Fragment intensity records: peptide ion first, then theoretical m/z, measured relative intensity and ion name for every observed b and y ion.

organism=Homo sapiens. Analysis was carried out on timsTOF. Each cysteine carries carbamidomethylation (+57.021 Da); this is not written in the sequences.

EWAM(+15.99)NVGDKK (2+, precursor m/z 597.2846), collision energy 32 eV
275.208 26 y2
316.129 94 b2
387.166 21 b3
390.235 50 y3
447.256 100 y4
546.325 57 y5
660.367 31 y6
747.313 47 b6
804.334 38 b7
807.403 64 y7
878.440 53 y8
1064.519 27 y9

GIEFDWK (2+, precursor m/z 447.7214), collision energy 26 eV
300.155 37 b3
333.192 31 y2
448.219 34 y3
595.287 49 y4
724.330 100 y5
837.414 38 y6

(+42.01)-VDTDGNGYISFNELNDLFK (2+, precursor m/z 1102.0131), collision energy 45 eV
257.113 50 b2
294.181 30 y2
358.161 67 b3
473.188 85 b4
522.292 68 y4
530.209 100 b5
636.335 23 y5
644.252 85 b6
701.274 69 b7
749.419 49 y6
864.337 47 b8
878.462 43 y7
977.421 48 b9
992.505 46 y8
1064.453 29 b10
1139.573 85 y9
1226.605 44 y10
1339.689 34 y11
1454.607 46 b13
1559.774 53 y13

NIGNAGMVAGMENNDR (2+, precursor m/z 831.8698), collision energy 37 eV
285.156 83 b3
399.199 52 b4
470.236 69 b5
518.232 55 y4
527.257 57 b6
647.274 78 y5
658.298 42 b7
757.366 39 b8
778.315 59 y6
828.403 51 b9
835.336 100 y7
885.425 60 b10
906.373 63 y8
1005.442 87 y9
1016.465 49 b11
1136.482 65 y10
1193.504 35 y11
1264.541 44 y12
1378.584 45 y13
1435.605 42 y14

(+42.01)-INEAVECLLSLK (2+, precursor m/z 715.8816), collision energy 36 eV
270.145 68 b2
347.229 38 y3
399.187 30 b3
460.313 100 y4
470.225 49 b4
569.293 21 b5
573.397 20 y5
698.336 11 b6
733.428 39 y6
858.366 35 b7
862.470 56 y7
961.539 20 y8
971.450 34 b8
1032.576 54 y9
1161.618 40 y10
1275.661 24 y11

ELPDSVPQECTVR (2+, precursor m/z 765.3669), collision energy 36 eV
455.214 78 b4
535.266 50 y4
542.246 51 b5
641.314 66 b6
664.308 72 y5
792.367 84 y6
889.420 100 y7
988.488 66 y8
1075.520 84 y9
1155.499 55 b10
1287.600 47 y11